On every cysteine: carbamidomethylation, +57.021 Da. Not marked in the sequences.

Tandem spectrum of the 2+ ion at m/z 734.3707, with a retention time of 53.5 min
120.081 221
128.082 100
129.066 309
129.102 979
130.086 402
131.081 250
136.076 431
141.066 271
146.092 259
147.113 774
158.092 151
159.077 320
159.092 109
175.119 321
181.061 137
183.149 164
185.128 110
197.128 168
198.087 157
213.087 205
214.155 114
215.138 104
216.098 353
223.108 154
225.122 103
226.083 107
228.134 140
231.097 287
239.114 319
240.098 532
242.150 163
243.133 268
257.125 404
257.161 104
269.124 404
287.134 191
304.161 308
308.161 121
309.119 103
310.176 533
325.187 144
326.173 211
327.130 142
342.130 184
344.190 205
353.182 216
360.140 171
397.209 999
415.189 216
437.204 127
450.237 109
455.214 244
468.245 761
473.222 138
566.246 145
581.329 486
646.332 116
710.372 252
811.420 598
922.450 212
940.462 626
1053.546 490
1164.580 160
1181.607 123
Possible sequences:
* ASQQLETELASYK (confident, 99%)
Intensity explained: 70%
Cleavages seen: 11 of 12
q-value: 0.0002
Protein match: Uncharacterized protein (TDE_2293, Q73KC5)
Position in protein: 573-585
Organism: Treponema denticola
Ions assigned:
129.102 → y1-H2O
130.086 → y1-NH3
131.081 → a2
136.076 → Y immonium
141.066 → b2-H2O
147.113 → y1
159.077 → b2
185.128 → LA internal
198.087 → SQ-H2O internal
213.087 → ET-H2O internal
214.155 → QL-CO internal
215.138 → LE-CO internal
216.098 → SQ internal
225.122 → LE-H2O internal
231.097 → ET internal
242.150 → QL internal
243.133 → LE internal
257.125 → QQ internal
269.124 → b3-H2O
287.134 → b3
310.176 → y2
342.130 → ETE-H2O internal
360.140 → ETE internal
397.209 → y3
415.189 → b4
450.237 → y4-H2O
468.245 → y4
473.222 → LETE internal
581.329 → y5
646.332 → y11-H2O++
710.372 → y6
811.420 → y7
922.450 → y8-H2O
940.462 → y8
1053.546 → y9
1164.580 → y10-NH3
1181.607 → y10

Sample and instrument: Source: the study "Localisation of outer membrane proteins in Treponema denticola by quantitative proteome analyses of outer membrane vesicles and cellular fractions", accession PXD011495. Biological source: Treponema denticola ATCC 35405. Sample conditions: strain: ATCC 35405. Cleaved with trypsin. Instrument | Q Exactive.